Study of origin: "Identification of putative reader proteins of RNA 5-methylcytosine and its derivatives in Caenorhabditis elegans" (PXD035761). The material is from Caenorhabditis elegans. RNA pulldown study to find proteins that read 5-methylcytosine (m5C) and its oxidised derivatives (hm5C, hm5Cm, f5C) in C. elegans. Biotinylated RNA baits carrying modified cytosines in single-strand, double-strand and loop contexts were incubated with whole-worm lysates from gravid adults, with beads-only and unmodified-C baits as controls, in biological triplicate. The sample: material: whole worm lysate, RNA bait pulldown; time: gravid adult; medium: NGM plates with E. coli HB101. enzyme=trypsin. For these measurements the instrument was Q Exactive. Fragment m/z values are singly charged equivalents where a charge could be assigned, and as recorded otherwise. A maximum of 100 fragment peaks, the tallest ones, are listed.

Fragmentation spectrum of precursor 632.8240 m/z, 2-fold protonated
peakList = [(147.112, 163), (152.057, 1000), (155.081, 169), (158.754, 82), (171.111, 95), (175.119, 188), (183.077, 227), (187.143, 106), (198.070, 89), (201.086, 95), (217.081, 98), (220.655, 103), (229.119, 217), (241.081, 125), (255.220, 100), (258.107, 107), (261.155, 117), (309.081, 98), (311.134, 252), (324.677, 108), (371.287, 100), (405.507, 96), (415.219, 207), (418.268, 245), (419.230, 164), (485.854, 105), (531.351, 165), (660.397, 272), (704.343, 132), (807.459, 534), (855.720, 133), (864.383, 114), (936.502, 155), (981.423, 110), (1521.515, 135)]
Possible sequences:
- EAQEFELSIAK - secure, 99%
Modifications: none; Molecular formula: C56H89N13O20; Monoisotopic mass: 1263.6347 Da; Mass error: -1.0 ppm; Intensity explained: 34%; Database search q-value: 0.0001; Protein's organism: Caenorhabditis elegans; Stretches of unproven order: E1-A2, S8-A10
Fragment ions:
  147.112 y1
  183.077 b2-H2O
  201.086 b2
  311.134 b3-H2O
  418.268 y4
  531.351 y5
  660.397 y6
  807.459 y7
  936.502 y8